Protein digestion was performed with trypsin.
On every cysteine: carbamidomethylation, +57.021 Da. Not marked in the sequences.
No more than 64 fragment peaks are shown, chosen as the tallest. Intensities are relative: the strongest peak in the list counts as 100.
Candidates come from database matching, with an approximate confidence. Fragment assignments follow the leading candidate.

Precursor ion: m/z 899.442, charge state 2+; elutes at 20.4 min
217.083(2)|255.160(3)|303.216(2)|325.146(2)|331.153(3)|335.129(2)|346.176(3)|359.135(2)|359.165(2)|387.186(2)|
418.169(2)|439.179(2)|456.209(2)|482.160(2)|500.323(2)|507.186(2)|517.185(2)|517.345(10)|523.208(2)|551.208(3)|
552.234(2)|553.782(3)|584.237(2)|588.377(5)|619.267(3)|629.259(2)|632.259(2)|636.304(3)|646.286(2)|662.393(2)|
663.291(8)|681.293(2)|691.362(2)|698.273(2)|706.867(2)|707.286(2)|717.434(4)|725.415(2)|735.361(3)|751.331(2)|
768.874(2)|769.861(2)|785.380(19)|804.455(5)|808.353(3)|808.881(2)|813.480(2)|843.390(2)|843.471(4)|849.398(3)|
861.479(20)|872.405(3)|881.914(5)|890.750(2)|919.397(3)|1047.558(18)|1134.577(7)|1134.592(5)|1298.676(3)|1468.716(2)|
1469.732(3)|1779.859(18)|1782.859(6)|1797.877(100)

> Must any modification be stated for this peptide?
None.

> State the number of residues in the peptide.
16 residues.

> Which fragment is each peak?
303.22 is y(2) | 517.35 is y(4) | 588.38 is y(5) | 717.43 is y(6) | 804.46 is y(7) | 861.48 is y(8) | 1047.56 is y(9) | 1134.59 is y(10) | 1468.72 is y(13) | 785.38 is y(14)²⁺ | 387.19 is b(4) | 751.33 is b(7) | 500.32 is y(4)-NH3 | 843.47 is y(8)-H2O | 646.29 is b(6)-H2O | 919.40 is b(8)-H2O | 1797.88 is prec | 418.17 is internal SWGS

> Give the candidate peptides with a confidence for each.
LDTGNYSWGSEAITRK (confidence 0.99)

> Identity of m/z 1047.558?
The signal at m/z 1047.558 is annotated y(9): the last 9 residues (WGSEAITRK), charge 1+.

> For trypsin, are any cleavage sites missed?
The number of missed sites is 1: after R15.

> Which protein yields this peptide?
40S ribosomal protein S8 (LOC104221003, A0A1U7VZ83, Nicotiana sylvestris), residues 62 to 77 (shared; other genes: 1).